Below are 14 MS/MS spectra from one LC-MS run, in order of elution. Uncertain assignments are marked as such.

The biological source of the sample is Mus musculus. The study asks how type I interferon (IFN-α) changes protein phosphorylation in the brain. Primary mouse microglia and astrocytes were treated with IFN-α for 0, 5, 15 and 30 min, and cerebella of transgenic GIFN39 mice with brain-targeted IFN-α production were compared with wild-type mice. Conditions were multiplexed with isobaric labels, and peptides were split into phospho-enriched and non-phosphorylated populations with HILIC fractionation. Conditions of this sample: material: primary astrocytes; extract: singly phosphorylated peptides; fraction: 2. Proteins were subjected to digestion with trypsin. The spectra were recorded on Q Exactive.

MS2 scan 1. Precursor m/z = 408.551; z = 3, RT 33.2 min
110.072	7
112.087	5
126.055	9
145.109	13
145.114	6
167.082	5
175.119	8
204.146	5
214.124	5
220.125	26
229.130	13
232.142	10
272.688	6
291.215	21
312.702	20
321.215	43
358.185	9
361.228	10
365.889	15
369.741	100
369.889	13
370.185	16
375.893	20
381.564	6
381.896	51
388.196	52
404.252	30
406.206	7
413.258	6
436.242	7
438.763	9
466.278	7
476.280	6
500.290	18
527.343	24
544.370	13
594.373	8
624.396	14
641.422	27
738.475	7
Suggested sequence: [iTRAQ4plex]-SSS[Phospho]PPPRK[iTRAQ4plex]
ID confidence: 75%
Also possible: [iTRAQ4plex]-SS[Phospho]SPPPRK[iTRAQ4plex] - 20%
The site of the modification is ambiguous.
Ion assignments (first sequence): immonium R-NH3 = 112.087, intact tag = 145.109, a1 = 204.146, b1 = 232.142, y3++ = 272.688, y1 = 291.215, y4-NH3++ = 312.702, y4++ = 321.215, y5-NH3++ = 361.228, y5++ = 369.741, p-H3PO4+++ = 375.893, b3-H3PO4 = 388.196, y6-H3PO4++ = 404.252, y3-NH3 = 527.343, y3 = 544.370, y4-NH3 = 624.396, y4 = 641.422, y5 = 738.475

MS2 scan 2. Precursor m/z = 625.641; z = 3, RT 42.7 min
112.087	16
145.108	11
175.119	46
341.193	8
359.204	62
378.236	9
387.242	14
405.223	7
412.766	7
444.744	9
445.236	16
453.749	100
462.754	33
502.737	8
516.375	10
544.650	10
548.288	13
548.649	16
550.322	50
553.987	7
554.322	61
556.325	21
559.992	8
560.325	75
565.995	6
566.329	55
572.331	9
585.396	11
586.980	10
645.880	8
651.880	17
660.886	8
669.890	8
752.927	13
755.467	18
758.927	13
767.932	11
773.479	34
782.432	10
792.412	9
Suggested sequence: [iTRAQ4plex]-VK[iTRAQ4plex]SST[Phospho]PPRQS[Phospho]PSR
ID confidence: 60%
Also possible: [iTRAQ4plex]-VK[iTRAQ4plex]S[Phospho]STPPRQS[Phospho]PSR - 15%; [iTRAQ4plex]-VK[iTRAQ4plex]SS[Phospho]TPPRQS[Phospho]PSR - 10%; [iTRAQ4plex]-VK[iTRAQ4plex]SST[Phospho]PPRQSPS[Phospho]R - 5%; other - 10%
The site of the modification is ambiguous.
Ion assignments (first sequence): immonium R-NH3 = 112.087, intact tag = 145.108, y1 = 175.119, y3-H2O = 341.193, y3 = 359.204, b5-H3PO4++ = 387.242, y7-H3PO4++ = 405.223, y8-H3PO4++ = 453.749, y8++ = 502.737, b2 = 516.375, b3-H2O = 585.396, b5-H3PO4 = 773.479

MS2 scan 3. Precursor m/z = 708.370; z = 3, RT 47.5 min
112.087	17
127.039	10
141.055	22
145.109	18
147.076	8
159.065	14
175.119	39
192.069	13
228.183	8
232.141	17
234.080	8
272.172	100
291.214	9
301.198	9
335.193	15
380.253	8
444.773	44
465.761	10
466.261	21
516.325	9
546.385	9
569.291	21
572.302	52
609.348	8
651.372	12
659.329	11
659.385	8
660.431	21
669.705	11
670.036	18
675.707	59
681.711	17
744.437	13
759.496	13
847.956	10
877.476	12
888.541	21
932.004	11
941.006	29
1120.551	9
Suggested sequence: [iTRAQ4plex]-SVGK[iTRAQ4plex]VEPSSQSPGRS[Phospho]PR
ID confidence: 70%
Also possible: [iTRAQ4plex]-SVGK[iTRAQ4plex]VEPSSQS[Phospho]PGRSPR - 20%
The site of the modification is ambiguous.
Ion assignments (first sequence): immonium R-NH3 = 112.087, intact tag = 145.109, y1 = 175.119, b1 = 232.141, y2 = 272.172, b5++ = 380.253, b6++ = 444.773, y11-H3PO4++ = 569.291, y6-H3PO4 = 651.372, b4 = 660.431, p-H3PO4+++ = 675.707, b5 = 759.496, y15-H3PO4++ = 847.956, b15-H3PO4++ = 877.476, b6 = 888.541

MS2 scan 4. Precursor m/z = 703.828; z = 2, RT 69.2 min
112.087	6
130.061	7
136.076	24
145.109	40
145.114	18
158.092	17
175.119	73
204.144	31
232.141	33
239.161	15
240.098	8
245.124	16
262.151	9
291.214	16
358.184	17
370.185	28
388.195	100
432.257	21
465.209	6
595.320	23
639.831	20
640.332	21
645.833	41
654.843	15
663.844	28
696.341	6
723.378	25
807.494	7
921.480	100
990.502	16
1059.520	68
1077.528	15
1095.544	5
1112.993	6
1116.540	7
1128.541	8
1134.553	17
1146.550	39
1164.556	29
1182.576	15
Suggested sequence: [iTRAQ4plex]-SSS[Phospho]PTQYGLSR
ID confidence: 95%
Also possible: none
Ion assignments: immonium R-NH3 = 112.087, immonium Y = 136.076, intact tag = 145.109, y1-NH3 = 158.092, y1 = 175.119, a1 = 204.144, b1 = 232.141, y2-NH3 = 245.124, y2 = 262.151, b3-H3PO4 = 388.195, y4 = 432.257, y5 = 595.320, p-H3PO4++ = 654.843, y6 = 723.378, y8 = 921.480, y9-H3PO4 = 990.502, y10-H3PO4 = 1077.528, b10-H3PO4 = 1134.553

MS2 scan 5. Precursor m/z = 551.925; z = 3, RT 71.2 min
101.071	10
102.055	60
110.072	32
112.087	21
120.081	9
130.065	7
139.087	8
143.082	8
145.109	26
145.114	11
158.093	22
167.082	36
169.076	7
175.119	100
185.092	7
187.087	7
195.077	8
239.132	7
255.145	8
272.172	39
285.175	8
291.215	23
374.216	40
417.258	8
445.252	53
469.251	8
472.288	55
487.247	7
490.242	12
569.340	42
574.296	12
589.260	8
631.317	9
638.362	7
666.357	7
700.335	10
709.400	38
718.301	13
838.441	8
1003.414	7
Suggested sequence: [iTRAQ4plex]-ASAAEGSEAS[Phospho]PPSLR
ID confidence: 99%
Also possible: none
Ion assignments: immonium E = 102.055, immonium R-NH3 = 112.087, internal AA = 143.082, intact tag = 145.109, y1-NH3 = 158.093, internal PS-H2O = 167.082, y1 = 175.119, internal PS = 185.092, y5++ = 285.175, b3 = 374.216, a4 = 417.258, b4 = 445.252, y4 = 472.288, y5 = 569.340, b5 = 574.296, b6 = 631.317, y6-H3PO4 = 638.362, b7-H2O = 700.335, y7-H3PO4 = 709.400, y8-H3PO4 = 838.441

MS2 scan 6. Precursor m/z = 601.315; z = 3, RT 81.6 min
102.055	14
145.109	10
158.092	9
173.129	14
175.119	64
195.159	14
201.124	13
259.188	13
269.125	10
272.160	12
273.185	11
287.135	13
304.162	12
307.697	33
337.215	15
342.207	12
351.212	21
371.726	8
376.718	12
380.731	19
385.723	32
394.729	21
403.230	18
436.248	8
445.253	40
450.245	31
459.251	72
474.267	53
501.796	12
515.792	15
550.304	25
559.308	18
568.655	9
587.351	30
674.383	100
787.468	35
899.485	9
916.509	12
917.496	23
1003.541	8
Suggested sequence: [iTRAQ4plex]-K[iTRAQ4plex]QS[Phospho]SSEISLAVER
ID confidence: 85%
Also possible: [iTRAQ4plex]-K[iTRAQ4plex]QSS[Phospho]SEISLAVER - 10%
The site of the modification is ambiguous.
Ion assignments (first sequence): immonium E = 102.055, intact tag = 145.109, y1-NH3 = 158.092, internal IS-CO = 173.129, y1 = 175.119, internal IS = 201.124, internal SLA = 272.160, b2++ = 273.185, y2-NH3 = 287.135, y2 = 304.162, b3-H3PO4++ = 307.697, b4-H3PO4++ = 351.212, y7-NH3++ = 385.723, b5-H3PO4++ = 394.729, y3 = 403.230, y8-NH3++ = 450.245, b6-H3PO4++ = 459.251, y4 = 474.267, b7-H3PO4++ = 515.792, b8-H3PO4++ = 559.308, p-H3PO4+++ = 568.655, y5 = 587.351, y6 = 674.383, y7 = 787.468, y8-NH3 = 899.485, y8 = 916.509, b6-H3PO4 = 917.496, y9 = 1003.541

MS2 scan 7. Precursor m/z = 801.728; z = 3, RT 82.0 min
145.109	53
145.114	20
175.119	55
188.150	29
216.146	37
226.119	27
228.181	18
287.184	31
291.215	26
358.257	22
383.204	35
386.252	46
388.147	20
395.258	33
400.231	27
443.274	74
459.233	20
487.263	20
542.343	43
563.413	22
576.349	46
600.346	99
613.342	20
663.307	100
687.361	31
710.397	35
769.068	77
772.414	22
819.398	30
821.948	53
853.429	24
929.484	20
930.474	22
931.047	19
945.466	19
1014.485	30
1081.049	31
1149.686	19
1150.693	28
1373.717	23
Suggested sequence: [iTRAQ4plex]-ASSSADVGISK[iTRAQ4plex]S[Phospho]TEDLSPQR
ID confidence: 80%
Also possible: [iTRAQ4plex]-ASSSADVGIS[Phospho]K[iTRAQ4plex]STEDLSPQR - 15%; [iTRAQ4plex]-ASSSADVGISK[iTRAQ4plex]ST[Phospho]EDLSPQR - 5%
The site of the modification is ambiguous.
Ion assignments (first sequence): intact tag = 145.109, y1 = 175.119, a1 = 188.150, b1 = 216.146, internal PQ = 226.119, y3-NH3 = 383.204, y3 = 400.231, b4-H2O = 459.233, y4 = 487.263, y5 = 600.346, b6 = 663.307, y11-H3PO4++ = 687.361, p-H3PO4+++ = 769.068, y13-H3PO4++ = 772.414, b8 = 819.398, y14-H3PO4++ = 821.948, b15-H3PO4++ = 853.429, y8 = 945.466, y9-H3PO4 = 1014.485, y11-H3PO4 = 1373.717

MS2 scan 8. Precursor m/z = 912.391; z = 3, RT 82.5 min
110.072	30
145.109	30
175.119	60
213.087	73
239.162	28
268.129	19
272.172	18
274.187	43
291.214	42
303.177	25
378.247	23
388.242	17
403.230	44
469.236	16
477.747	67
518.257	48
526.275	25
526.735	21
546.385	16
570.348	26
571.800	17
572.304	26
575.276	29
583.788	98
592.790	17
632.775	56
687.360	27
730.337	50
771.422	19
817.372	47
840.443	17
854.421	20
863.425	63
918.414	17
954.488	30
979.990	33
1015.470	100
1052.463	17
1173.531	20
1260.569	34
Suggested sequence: [iTRAQ4plex]-SRS[Phospho]LSNS[Phospho]NPDISGTPTSPDDEVR
ID confidence: 55%
Also possible: [iTRAQ4plex]-SRSLS[Phospho]NS[Phospho]NPDISGTPTSPDDEVR - 30%; [iTRAQ4plex]-S[Phospho]RSLSNS[Phospho]NPDISGTPTSPDDEVR - 10%
The site of the modification is ambiguous.
Ion assignments (first sequence): intact tag = 145.109, y1 = 175.119, internal PD = 213.087, y2 = 274.187, b2 = 388.242, y3 = 403.230, y4 = 518.257, b8-H3PO4++ = 526.735, b4-H3PO4 = 570.348, b10-H3PO4++ = 632.775, y6 = 730.337, b6-H3PO4 = 771.422, y7 = 817.372, y8 = 918.414, y9 = 1015.470, b8-H3PO4 = 1052.463, y11 = 1173.531, y12 = 1260.569

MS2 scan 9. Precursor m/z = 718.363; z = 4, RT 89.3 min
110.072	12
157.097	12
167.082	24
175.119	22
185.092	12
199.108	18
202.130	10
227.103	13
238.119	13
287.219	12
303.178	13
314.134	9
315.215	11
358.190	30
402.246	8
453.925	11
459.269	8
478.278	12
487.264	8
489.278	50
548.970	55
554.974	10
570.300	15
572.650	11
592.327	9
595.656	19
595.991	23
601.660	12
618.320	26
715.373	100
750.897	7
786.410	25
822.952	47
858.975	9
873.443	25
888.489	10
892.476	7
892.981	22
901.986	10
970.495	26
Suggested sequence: [iTRAQ4plex]-GIYAS[Phospho]ERPK[iTRAQ4plex]SLGDASPSAPESVGAR
ID confidence: 55%
Also possible: [iTRAQ4plex]-GIYASERPK[iTRAQ4plex]S[Phospho]LGDASPSAPESVGAR - 30%; [iTRAQ4plex]-GIYASERPK[iTRAQ4plex]SLGDAS[Phospho]PSAPESVGAR - 10%
The site of the modification is ambiguous.
Ion assignments (first sequence): internal VG = 157.097, internal SP-H2O = 167.082, y1 = 175.119, internal SP = 185.092, internal PE-CO = 199.108, b1 = 202.130, internal PE = 227.103, a2 = 287.219, y3 = 303.178, internal PES = 314.134, b2 = 315.215, y7++ = 358.190, y4 = 402.246, b3 = 478.278, y5 = 489.278, y6 = 618.320, y7 = 715.373, y8 = 786.410, b13-H3PO4++ = 822.952, y9 = 873.443, b15-H3PO4++ = 901.986, y10 = 970.495

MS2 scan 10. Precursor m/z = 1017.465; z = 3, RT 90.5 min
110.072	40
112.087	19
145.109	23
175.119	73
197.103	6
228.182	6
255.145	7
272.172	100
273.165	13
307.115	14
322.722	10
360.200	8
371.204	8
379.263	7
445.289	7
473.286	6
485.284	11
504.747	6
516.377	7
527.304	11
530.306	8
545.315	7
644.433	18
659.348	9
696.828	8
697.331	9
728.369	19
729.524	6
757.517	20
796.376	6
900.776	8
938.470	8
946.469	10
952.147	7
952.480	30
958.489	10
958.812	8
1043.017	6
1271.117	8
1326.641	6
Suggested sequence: [iTRAQ4plex]-QSLGES[Phospho]PRTLS[Phospho]PTPSAEGYQDVRDR
ID confidence: 35%
Also possible: [iTRAQ4plex]-QSLGES[Phospho]PRTLSPT[Phospho]PSAEGYQDVRDR - 35%; [iTRAQ4plex]-QSLGESPRTLS[Phospho]PT[Phospho]PSAEGYQDVRDR - 10%; [iTRAQ4plex]-QSLGES[Phospho]PRT[Phospho]LSPTPSAEGYQDVRDR - 5%; other - 15%
The site of the modification is ambiguous.
Ion assignments (first sequence): immonium R-NH3 = 112.087, intact tag = 145.109, y1 = 175.119, b1 = 273.165, b2 = 360.200, internal DVR = 371.204, a3 = 445.289, b3 = 473.286, y8++ = 504.747, y4-H2O = 527.304, b4 = 530.306, y4 = 545.315, b5 = 659.348, y12++ = 696.828, y12++ iso1 = 697.331, b6-H3PO4 = 728.369

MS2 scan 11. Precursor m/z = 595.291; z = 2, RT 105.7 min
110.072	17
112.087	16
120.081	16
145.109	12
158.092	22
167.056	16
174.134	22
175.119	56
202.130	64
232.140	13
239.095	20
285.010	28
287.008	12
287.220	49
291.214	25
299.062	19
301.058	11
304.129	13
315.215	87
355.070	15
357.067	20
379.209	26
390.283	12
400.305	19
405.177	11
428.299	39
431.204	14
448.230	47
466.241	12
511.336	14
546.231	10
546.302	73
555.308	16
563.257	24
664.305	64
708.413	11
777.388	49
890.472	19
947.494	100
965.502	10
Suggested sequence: [iTRAQ4plex]-GIITDS[Phospho]FGR
ID confidence: 95%
Also possible: none
Ion assignments: immonium R-NH3 = 112.087, immonium F = 120.081, intact tag = 145.109, y1-NH3 = 158.092, a1 = 174.134, y1 = 175.119, b1 = 202.130, y2 = 232.140, a2 = 287.220, b2 = 315.215, y3 = 379.209, a3 = 400.305, b3 = 428.299, y4-H3PO4 = 448.230, b4-H2O = 511.336, p-H3PO4++ = 546.302, y5-H3PO4 = 563.257, y6-H3PO4 = 664.305, y7-H3PO4 = 777.388, y8-H3PO4 = 890.472

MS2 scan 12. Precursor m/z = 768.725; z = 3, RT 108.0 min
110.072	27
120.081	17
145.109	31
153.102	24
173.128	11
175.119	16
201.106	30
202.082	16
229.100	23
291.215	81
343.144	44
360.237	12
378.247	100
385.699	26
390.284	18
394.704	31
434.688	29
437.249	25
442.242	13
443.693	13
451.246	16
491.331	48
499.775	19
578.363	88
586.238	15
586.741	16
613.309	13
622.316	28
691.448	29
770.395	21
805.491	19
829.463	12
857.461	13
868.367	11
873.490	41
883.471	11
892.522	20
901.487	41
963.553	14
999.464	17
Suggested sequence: [iTRAQ4plex]-TS[Phospho]SRETIPMNASNLSLSK[iTRAQ4plex]
ID confidence: 35%
Also possible: [iTRAQ4plex]-TSS[Phospho]RETIPMNASNLSLSK[iTRAQ4plex] - 30%; [iTRAQ4plex]-T[Phospho]SSRETIPMNASNLSLSK[iTRAQ4plex] - 25%; [iTRAQ4plex]-TSSRET[Phospho]IPMNASNLSLSK[iTRAQ4plex] - 10%
The site of the modification is ambiguous.
Ion assignments (first sequence): intact tag = 145.109, internal PM-CO = 201.106, internal SN = 202.082, internal PM = 229.100, y1 = 291.215, internal PMN = 343.144, y2-H2O = 360.237, y2 = 378.247, b6-H3PO4++ = 394.704, b6-H2O++ = 434.688, b6++ = 443.693, b7-H3PO4++ = 451.246, y3 = 491.331, b8-H3PO4++ = 499.775, y4 = 578.363, b10-H3PO4++ = 622.316, y5 = 691.448, y6 = 805.491, b6-H2O = 868.367, y7 = 892.522, b7-H3PO4 = 901.487, y8 = 963.553, b7 = 999.464

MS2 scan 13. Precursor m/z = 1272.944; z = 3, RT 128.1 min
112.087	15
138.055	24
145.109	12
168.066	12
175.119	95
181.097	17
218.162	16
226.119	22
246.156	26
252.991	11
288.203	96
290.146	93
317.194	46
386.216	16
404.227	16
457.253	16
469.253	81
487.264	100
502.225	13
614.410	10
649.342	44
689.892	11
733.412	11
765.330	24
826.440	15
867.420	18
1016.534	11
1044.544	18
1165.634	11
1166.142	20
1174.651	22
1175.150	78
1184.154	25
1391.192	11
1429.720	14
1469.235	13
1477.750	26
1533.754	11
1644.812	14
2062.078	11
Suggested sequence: [iTRAQ4plex]-TAST[Phospho]PT[Phospho]PPQTGGSLEPQPNGESPQVAVIIRPDDR
ID confidence: 85%
Also possible: other - 15%
Ion assignments: immonium R-NH3 = 112.087, intact tag = 145.109, y1 = 175.119, a1 = 218.162, internal PQ = 226.119, b1 = 246.156, y2 = 290.146, b2 = 317.194, b3 = 404.227, b4-H3PO4 = 487.264, y4 = 502.225, y12++ = 689.892, y13++ = 733.412, b6-H3PO4 = 765.330, y15++ = 826.440, y19++ = 1044.544, y28-NH3++ = 1469.235, y28++ = 1477.750

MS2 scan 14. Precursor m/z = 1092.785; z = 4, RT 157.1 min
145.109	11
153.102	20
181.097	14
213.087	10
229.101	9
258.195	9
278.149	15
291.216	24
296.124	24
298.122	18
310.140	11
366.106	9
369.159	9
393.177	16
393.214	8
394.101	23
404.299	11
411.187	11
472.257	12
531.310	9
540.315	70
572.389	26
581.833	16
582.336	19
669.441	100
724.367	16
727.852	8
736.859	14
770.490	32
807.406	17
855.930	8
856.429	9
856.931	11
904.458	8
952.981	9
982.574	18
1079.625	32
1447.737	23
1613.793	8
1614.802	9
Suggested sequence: [iTRAQ4plex]-IPQEPRPSPEGDPS[Phospho]PPPPPTPMSALVPDT[Phospho]PPDTPPALK[iTRAQ4plex]
ID confidence: 70%
Also possible: [iTRAQ4plex]-IPQEPRPSPEGDPS[Phospho]PPPPPT[Phospho]PMSALVPDTPPDTPPALK[iTRAQ4plex] - 10%; [iTRAQ4plex]-IPQEPRPSPEGDPS[Phospho]PPPPPTPMS[Phospho]ALVPDTPPDTPPALK[iTRAQ4plex] - 5%
The site of the modification is ambiguous.
Ion assignments (first sequence): intact tag = 145.109, internal DP = 213.087, internal PM = 229.101, b1 = 258.195, y1 = 291.216, internal PPD = 310.140, internal PPPT = 393.214, internal PDT[Phospho] = 394.101, y2 = 404.299, internal PSPE = 411.187, y9-H2O++ = 531.310, y9++ = 540.315, y4 = 572.389, y10-H3PO4++ = 581.833, y10-H3PO4++ iso1 = 582.336, y5 = 669.441, b12++ = 724.367, y12-H2O++ = 727.852, y12++ = 736.859, y6 = 770.490, b14-H3PO4++ = 807.406, b15-H3PO4++ = 855.930, b15-H3PO4++ iso1 = 856.429, b15-H3PO4++ iso2 = 856.931, b16-H3PO4++ = 904.458, b17-H3PO4++ = 952.981, y8 = 982.574, y9 = 1079.625, b12 = 1447.737, b14-H3PO4 = 1613.793, b14-H3PO4 iso1 = 1614.802